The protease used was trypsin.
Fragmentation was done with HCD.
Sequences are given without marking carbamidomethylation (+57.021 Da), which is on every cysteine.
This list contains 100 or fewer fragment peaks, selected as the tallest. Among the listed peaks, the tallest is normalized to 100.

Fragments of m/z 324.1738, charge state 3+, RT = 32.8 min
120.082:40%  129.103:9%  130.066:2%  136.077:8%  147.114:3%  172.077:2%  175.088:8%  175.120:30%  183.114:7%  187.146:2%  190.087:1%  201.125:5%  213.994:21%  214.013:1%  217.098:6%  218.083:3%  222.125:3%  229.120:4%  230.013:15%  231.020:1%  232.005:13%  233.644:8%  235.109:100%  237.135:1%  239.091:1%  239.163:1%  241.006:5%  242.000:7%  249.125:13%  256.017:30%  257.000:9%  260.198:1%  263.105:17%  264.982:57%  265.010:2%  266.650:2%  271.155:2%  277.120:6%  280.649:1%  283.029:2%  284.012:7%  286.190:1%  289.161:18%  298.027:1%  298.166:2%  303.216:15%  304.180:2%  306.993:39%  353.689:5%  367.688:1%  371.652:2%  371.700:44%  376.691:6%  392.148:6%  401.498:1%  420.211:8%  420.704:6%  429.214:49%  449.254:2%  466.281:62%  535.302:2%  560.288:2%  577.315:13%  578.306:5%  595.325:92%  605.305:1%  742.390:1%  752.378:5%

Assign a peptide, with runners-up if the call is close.
* LDFEYKR - 0.99

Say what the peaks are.
235.109 -> int(DF-CO); 595.325 -> y4; 466.281 -> y3; 429.214 -> y6++; 371.700 -> y5++; 120.082 -> immonium F; 175.120 -> y1; 289.161 -> y4-H2O++; 263.105 -> int(DF); 303.216 -> y2; 249.125 -> int(FE-CO); 577.315 -> y4-H2O; 233.644 -> y3++; 136.077 -> immonium Y; 420.211 -> y6-H2O++; 420.704 -> y6-NH3++; 277.120 -> int(FE); 392.148 -> int(DFE); 201.125 -> a2; 229.120 -> b2; 298.166 -> y4++; 449.254 -> y3-NH3; 742.390 -> y5; 286.190 -> y2-NH3